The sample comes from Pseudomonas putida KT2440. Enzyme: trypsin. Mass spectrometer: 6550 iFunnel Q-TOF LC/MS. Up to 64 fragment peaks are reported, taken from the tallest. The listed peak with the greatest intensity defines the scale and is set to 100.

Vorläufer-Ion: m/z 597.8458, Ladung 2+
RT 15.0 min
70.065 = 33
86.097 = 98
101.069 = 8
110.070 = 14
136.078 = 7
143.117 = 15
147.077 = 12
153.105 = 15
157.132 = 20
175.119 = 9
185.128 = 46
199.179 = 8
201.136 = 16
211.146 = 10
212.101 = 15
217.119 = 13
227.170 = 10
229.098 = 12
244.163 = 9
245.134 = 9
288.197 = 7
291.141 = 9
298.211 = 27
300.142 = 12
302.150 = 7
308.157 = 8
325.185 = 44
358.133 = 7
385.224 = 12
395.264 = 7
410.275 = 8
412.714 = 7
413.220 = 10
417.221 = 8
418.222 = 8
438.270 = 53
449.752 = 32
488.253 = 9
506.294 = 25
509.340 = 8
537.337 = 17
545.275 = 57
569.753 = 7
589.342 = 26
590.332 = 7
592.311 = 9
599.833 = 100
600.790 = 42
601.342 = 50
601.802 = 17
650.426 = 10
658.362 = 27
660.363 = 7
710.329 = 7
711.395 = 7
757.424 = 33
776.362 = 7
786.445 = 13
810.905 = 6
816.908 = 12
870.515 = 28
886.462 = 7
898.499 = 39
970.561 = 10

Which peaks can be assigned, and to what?
70.07,immonium P
86.10,immonium L/I
175.12,y1+
212.10,b2+
308.16,b3-NH3+
325.19,b3+
410.28,a4+
417.22,y4+
438.27,b4+
488.25,y5+
509.34,a5+
537.34,b5+
545.28,y6+
589.34,precursor-NH3++
650.43,b6+
658.36,y7+
757.42,y8+
870.52,y9+

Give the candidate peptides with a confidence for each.
NPILVIGAGANR
ID confidence: 0.99

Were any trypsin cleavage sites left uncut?
None.

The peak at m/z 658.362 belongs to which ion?
mz=658.362; ion=y7+; description=the last 7 residues (IGAGANR), charge 1+

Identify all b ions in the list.
b2, b3, b4, b5 and b6.